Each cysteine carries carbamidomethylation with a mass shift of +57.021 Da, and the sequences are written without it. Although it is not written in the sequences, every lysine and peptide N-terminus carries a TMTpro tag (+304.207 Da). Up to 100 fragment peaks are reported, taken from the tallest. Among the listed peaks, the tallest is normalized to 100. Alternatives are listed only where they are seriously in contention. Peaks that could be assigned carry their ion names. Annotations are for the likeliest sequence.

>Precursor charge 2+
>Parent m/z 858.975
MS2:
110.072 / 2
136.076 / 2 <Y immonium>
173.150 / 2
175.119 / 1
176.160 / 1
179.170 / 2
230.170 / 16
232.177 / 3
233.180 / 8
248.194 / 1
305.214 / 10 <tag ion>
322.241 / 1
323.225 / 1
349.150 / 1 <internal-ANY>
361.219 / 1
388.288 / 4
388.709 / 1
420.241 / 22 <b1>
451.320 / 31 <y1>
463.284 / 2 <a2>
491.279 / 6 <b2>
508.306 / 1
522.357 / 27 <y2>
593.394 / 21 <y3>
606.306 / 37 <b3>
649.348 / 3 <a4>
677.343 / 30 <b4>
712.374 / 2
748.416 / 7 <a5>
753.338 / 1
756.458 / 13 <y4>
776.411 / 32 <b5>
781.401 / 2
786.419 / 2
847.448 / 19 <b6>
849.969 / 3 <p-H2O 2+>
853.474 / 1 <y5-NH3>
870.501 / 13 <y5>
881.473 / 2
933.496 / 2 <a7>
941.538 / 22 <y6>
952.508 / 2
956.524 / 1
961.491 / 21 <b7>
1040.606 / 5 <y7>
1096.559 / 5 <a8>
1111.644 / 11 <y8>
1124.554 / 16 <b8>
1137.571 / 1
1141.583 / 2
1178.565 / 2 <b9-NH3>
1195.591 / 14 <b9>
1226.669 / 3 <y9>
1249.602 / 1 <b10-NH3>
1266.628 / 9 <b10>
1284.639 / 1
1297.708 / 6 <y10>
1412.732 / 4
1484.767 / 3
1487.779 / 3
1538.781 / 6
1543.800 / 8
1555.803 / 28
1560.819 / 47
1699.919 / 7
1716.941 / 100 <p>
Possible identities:
1) DADAVANYAAK (secure, 99%)
Formula: C63[13C]14H123N15[15N]4O24; Theoretical neutral mass: 1715.9339 Da; Intensity explained: 75%; Bonds covered: 10 of 10; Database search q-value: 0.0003; Source protein: NEDD8-activating enzyme E1 regulatory subunit (NAE1, A0A9F5IQQ4); Residues: 351-361; Residues the ladder does not order: none

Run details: The sample was sourced from Python bivittatus. The sample: material: heart ventricle tissue; mixed: pooled feeding timepoints (TMT multiplex). The proteins underwent trypsin digestion. Measurements were performed with Q Exactive HF-X as the instrument. Processing: isotope clusters collapsed and converted to charge 1; other peaks left as measured.